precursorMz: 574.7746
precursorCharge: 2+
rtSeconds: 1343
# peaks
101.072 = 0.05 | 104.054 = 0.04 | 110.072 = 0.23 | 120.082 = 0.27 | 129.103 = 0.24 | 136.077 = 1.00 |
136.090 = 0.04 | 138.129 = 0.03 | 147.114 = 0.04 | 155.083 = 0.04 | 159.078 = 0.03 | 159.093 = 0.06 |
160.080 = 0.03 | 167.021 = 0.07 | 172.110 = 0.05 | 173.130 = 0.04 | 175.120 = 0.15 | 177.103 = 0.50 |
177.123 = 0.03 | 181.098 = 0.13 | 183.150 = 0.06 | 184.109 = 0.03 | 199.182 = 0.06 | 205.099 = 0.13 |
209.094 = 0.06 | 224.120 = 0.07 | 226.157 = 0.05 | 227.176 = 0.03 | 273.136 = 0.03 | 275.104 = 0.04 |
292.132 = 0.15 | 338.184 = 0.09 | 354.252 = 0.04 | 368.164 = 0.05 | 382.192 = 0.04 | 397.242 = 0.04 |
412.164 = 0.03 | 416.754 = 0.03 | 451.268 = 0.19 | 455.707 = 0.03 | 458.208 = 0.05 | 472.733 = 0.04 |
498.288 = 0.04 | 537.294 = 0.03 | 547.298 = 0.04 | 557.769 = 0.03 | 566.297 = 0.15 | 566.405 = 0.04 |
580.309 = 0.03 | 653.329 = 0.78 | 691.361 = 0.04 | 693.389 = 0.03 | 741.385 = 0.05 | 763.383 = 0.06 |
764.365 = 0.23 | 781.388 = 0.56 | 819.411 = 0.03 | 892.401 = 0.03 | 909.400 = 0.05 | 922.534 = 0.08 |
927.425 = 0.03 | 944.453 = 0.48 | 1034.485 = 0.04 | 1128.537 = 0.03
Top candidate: GFYQSDIYR
Posterior probability: 99%
Molecular formula: C53H73N13O16 | Share of listed intensity explained: 68% | Bonds covered: 7 of 8 | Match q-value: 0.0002 | Protein match: Response regulator (C3Y92_03240, A0A4P6HMI4) | Residues: 266-274 | Precursor neutral mass: 1147.535 Da
Peak assignments: 101.072 = imm(Q); 120.082 = imm(F); 136.077 = imm(Y); 175.120 = y1; 177.103 = a2; 205.099 = b2; 292.132 = int(YQ); 338.184 = y2; 368.164 = b3; 382.192 = y6-H2O 2+; 451.268 = y3; 472.733 = y7 2+; 566.297 = y4; 653.329 = y5; 763.383 = y6-H2O; 764.365 = y6-NH3; 781.388 = y6; 927.425 = y7-NH3; 944.453 = y7

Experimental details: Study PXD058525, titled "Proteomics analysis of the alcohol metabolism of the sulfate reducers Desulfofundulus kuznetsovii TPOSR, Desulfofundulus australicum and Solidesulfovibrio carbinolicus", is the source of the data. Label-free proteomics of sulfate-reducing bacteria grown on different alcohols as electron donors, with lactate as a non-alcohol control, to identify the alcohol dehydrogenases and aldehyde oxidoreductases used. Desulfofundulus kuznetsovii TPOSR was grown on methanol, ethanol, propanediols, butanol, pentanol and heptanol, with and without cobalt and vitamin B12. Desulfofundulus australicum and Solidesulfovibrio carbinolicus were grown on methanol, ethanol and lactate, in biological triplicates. Sample conditions: material: cells; genotype: wild type; treatment: electron donor: ethanol; dose: 20 mM; medium: sulfate basal medium with cobalt and vitamin B12; time: mid-exponential phase. Peptides were generated by digestion with trypsin. Instrument: Orbitrap Exploris 480 (fragmentation by HCD).